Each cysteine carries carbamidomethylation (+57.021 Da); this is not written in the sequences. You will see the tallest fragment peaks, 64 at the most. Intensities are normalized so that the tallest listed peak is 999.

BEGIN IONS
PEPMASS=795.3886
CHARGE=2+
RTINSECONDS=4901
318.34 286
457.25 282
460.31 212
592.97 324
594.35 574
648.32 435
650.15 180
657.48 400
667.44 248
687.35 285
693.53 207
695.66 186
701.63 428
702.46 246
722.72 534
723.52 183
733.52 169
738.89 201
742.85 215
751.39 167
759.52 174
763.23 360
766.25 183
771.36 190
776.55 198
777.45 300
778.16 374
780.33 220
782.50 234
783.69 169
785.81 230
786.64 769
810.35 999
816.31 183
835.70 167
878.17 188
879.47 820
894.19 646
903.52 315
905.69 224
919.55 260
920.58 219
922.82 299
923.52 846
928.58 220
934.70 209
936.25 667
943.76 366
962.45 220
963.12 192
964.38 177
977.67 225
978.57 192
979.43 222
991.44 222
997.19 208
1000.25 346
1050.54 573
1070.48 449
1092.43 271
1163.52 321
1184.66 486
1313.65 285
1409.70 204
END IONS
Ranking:
#1 LYENFISEFEHR[Label:13C(6)]: 0.99
Calculated monoisotopic mass: 1588.7617 Da
Error: +0.6 ppm
Explained intensity: 33%
Cleavages seen: 9 of 11
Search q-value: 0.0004
Protein: 26S proteasome non-ATPase regulatory subunit 13 (Psmd13, Q9WVJ2)
Protein positions: 59-70
Organism: Mus musculus
Neutral mass: 1588.763 Da
Residues the ladder does not order: S7-E8, F9-E10
Fragment assignments:
318.34,y2
592.97,y9++
594.35,y4
650.15,b5-NH3
657.48,y10++
667.44,b5
738.89,y11++
780.33,b6
786.64,precursor-H2O++
810.35,y6
923.52,y7
979.43,b8-NH3
1070.48,y8
1184.66,y9
1313.65,y10
1409.70,b11

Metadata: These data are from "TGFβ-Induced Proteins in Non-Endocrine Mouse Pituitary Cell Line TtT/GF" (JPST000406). Species: Mus musculus. Recorded for this sample: strain: TtT/GF; material: cultured cells; silac mix: vehicle (light) and TGFβ (heavy); fraction: fraction 5. Proteins were subjected to digestion with trypsin. Instrument: LTQ Orbitrap. Fragments were measured at unit resolution, so match them within 0.5 m/z.